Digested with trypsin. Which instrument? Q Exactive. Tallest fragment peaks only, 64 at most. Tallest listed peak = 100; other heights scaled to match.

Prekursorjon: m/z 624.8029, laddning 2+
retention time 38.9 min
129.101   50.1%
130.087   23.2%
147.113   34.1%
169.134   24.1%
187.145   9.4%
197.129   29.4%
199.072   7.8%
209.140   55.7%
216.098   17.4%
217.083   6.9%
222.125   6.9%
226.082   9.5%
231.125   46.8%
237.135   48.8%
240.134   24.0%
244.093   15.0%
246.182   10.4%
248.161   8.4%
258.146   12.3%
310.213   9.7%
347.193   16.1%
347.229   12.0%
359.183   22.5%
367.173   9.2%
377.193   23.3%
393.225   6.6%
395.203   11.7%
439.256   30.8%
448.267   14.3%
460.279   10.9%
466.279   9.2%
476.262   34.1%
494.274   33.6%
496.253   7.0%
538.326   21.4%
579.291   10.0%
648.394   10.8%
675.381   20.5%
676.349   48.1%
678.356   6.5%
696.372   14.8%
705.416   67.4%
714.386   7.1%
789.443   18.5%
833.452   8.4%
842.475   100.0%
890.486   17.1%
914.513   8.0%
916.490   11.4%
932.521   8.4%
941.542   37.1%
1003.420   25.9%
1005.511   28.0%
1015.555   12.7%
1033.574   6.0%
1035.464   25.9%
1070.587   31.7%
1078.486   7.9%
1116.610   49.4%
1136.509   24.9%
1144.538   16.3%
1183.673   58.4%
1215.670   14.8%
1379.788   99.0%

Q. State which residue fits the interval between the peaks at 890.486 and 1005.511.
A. The peaks are 115.025 apart, matching aspartate (D) with residue mass 115.027.

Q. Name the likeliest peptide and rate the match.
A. NEDTLSQ(deam)IAEK
Confidence: 0.95

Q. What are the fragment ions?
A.
- 129.101: y1-H2O
- 130.087: y1-NH3
- 147.113: y1
- 216.098: a2
- 226.082: b2-H2O
- 244.093: b2
- 258.146: y2-H2O
- 347.193: y3
- 460.279: y4
- 676.349: y6
- 789.443: y7
- 890.486: y8
- 1005.511: y9

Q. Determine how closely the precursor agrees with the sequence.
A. +2.5 ppm, based on a calculated m/z of 624.8013.